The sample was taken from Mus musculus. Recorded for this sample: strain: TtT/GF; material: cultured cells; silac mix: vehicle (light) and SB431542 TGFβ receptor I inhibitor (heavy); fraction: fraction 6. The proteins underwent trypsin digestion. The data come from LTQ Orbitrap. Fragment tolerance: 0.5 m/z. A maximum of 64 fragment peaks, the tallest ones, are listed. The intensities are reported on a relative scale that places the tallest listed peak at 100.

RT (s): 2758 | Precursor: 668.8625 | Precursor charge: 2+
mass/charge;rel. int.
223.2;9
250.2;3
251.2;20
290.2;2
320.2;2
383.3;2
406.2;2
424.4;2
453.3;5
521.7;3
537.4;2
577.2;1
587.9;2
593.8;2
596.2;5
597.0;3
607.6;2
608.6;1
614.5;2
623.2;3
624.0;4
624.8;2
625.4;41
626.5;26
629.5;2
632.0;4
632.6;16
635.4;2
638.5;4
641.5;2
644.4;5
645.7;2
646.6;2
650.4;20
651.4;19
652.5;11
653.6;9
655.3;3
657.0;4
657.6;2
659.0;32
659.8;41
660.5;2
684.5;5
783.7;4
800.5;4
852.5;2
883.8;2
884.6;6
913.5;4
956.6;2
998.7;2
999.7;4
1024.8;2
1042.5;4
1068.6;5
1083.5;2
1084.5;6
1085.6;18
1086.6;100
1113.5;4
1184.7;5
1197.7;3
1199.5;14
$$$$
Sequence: HISDTVFLEAAK[Label:13C(6)], 99%
Modifications: a heavy SILAC label on K12; Elemental formula: C54[13C]6H95N15O19; Calculated mass: 1335.7130 Da; Precursor mass error: -1.9 ppm; Backbone bonds with an ion: 11 of 11; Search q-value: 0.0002; Source protein: NAD-dependent malic enzyme, mitochondrial (Me2, Q99KE1); Position in protein: 485-496; Observed mass: 1335.710 Da
Peak labels:
684.5  y6
783.7  y7
884.6  y8
999.7  y9
1086.6  y10
1199.5  y11
251.2  b2
453.3  b4
800.5  b7
913.5  b8
1042.5  b9
1113.5  b10
1184.7  b11
1068.6  y10-18
223.2  a2
625.4  a6
1085.6  a10
659.8  p-18^2